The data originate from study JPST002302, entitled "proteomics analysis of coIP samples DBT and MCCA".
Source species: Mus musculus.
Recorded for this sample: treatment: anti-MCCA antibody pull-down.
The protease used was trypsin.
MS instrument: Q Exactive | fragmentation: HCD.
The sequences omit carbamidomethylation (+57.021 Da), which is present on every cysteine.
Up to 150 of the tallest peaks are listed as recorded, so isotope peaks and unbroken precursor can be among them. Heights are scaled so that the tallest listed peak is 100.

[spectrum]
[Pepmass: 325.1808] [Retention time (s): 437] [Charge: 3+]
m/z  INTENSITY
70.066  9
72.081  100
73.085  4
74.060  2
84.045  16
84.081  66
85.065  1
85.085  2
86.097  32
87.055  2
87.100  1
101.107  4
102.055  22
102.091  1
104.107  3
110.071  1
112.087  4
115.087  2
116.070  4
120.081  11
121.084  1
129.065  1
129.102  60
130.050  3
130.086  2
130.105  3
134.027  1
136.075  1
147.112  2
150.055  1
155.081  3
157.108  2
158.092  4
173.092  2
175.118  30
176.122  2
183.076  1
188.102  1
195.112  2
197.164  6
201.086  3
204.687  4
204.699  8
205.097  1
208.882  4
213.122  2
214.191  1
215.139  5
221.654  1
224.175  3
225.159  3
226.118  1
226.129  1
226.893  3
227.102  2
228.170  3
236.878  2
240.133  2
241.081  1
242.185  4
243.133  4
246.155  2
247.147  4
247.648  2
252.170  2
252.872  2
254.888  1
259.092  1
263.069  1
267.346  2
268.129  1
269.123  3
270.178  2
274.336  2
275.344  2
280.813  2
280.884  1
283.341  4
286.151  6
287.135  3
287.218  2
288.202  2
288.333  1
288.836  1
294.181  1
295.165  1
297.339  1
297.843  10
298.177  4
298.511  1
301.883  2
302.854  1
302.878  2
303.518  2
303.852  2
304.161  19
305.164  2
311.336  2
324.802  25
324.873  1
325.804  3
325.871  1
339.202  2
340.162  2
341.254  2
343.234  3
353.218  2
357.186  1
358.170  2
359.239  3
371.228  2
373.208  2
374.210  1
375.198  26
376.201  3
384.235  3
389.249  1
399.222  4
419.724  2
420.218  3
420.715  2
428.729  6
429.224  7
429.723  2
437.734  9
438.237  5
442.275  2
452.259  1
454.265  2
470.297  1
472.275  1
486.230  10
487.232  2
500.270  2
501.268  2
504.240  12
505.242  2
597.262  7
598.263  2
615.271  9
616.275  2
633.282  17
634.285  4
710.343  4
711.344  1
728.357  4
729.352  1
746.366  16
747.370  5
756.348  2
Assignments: 175.118 [y1+ +R], 304.161 [y2+ +Q[+0.9840]], 375.198 [y3+ +A], 188.102 [y3++], 504.240 [y4+ +E], 633.282 [y5+ +E], 746.366 [y6+ +L], 437.734 [y7++ +K], 228.170 [b2+ +VK], 341.254 [b3+ +L], 470.297 [b4+ +E], 157.108 [y1-H2O+], 158.092 [y1-NH3+], 286.151 [y2-H2O+], 287.135 [y2-NH3+], 357.186 [y3-H2O+], 358.170 [y3-NH3+], 486.230 [y4-H2O+], 615.271 [y5-H2O+], 728.357 [y6-H2O+], 428.729 [y7-H2O++], 429.224 [y7-NH3++], 173.092 [int. EA-CO], 183.076 [int. EA-H2O], 201.086 [int. EA], 214.191 [int. KL-CO], 215.139 [int. LE-CO], 241.081 [int. EE-H2O], 242.185 [int. KL], 243.133 [int. LE], 259.092 [int. EE], 353.218 [int. KLE-H2O], 371.228 [int. KLE], 500.270 [int. KLEE], 72.081 [imm(V)], 84.045 [imm(E-H2O)], 84.081 [imm(K-NH3)], 86.097 [imm(L/I)], 101.107 [imm(K)], 102.055 [imm(E)], 112.087 [imm(R-NH3)], 73.085 [imm(V) isotope], 85.085 [imm(K-NH3) isotope], 87.100 [imm(L/I) isotope], 176.122 [y1+ isotope], 305.164 [y2+ isotope], 376.201 [y3+ isotope], 429.723 [y7-NH3++ isotope], 438.237 [y7++ isotope], 487.232 [y4-H2O+ isotope], 505.242 [y4+ isotope], 616.275 [y5-H2O+ isotope], 634.285 [y5+ isotope], 747.370 [y6+ isotope]
Hits:
1. VKLEEAQ[+0.9840]R: almost certain
Modified residues: deamidation on Q7
Molecular formula: C41H72N12O15
Bonds covered: 7 of 7
Source protein: Myosin-6 (Myh6, Q02566)
Species: Mus musculus
Precursor neutral mass: 972.521 Da